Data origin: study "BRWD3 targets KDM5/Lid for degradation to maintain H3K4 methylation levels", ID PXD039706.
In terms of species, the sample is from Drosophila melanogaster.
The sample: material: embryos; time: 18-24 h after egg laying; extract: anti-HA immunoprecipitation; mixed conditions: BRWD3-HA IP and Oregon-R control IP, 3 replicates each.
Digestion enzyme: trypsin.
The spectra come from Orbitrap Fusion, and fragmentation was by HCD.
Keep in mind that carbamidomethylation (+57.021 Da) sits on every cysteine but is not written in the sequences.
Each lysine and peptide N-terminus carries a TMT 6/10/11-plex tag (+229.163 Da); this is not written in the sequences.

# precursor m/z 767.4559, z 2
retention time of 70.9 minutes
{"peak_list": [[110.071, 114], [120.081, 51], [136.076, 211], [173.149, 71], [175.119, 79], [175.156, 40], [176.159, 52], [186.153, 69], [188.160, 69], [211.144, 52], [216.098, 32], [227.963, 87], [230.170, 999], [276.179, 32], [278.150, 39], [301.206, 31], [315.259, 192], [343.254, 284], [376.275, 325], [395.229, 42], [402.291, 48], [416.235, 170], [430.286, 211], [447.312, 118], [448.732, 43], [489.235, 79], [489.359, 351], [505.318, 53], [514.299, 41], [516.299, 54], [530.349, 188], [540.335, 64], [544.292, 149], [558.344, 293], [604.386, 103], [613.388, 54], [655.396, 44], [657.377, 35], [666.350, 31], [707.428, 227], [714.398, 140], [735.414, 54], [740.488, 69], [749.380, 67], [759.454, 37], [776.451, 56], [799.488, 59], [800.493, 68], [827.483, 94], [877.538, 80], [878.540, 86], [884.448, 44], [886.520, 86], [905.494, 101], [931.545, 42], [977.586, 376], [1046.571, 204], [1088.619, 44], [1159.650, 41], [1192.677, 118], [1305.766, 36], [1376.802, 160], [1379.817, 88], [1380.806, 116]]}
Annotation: 376.275 y1 +K, 707.428 y4 +PSF, 877.538 y6 +GL, 301.206 b1 +A, 416.235 b2 +D, 544.292 b3 +Q, 657.377 b4 +I, 714.398 b5 +G, 827.483 b6 +L, 516.299 a3, 799.488 a6, 120.081 Imm-F, 230.170 intact tag, 878.540 y6 13C
Hits:
1) ADQIGLPSFK	near certain
PTMs: only the fixed ones
Chemical formula: C65[13C]8H118N14[15N]2O19
Calculated mass: 1532.8968 Da
Bonds covered: 7 of 9
Measured neutral mass: 1532.897 Da
Order taken from the database: P7-F9